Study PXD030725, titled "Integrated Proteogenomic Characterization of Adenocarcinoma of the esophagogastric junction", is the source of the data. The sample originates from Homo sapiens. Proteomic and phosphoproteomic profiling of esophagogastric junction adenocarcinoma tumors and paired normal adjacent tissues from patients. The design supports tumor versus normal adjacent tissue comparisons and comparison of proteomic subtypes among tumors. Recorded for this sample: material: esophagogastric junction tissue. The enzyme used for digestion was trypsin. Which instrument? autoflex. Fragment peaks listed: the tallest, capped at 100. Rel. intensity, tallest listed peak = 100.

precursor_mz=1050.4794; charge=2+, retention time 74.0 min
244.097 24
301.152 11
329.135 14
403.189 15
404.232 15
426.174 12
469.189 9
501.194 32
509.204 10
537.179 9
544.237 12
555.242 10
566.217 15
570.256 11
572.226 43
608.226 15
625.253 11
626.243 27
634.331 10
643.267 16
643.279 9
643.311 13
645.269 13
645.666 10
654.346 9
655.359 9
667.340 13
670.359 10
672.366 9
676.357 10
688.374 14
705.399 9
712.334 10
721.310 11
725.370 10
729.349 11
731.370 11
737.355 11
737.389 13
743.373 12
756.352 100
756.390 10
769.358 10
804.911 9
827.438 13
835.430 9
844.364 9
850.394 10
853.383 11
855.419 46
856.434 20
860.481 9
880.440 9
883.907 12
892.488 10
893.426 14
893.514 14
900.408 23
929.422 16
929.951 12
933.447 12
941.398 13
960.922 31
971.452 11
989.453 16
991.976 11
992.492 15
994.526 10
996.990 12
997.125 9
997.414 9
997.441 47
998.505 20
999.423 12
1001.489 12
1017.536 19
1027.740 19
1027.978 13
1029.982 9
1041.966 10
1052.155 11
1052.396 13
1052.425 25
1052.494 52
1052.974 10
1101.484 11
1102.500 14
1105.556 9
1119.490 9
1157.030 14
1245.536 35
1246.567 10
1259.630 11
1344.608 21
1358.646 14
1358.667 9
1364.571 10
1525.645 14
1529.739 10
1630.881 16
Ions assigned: 900.408 is y8; 1245.536 is y11; 1344.608 is y12; 729.349 is y13²⁺; 501.194 is b4; 572.226 is b5; 643.267 is b6; 756.352 is b7; 855.419 is b8; 1101.484 is b10; 625.253 is b6-H2O; 626.243 is b6-NH3; 544.237 is a5; 1041.966 is p-NH3²⁺
Putative IDs:
  DQQEAALVDMVN[Ammonia-loss]DGVEDLR - medium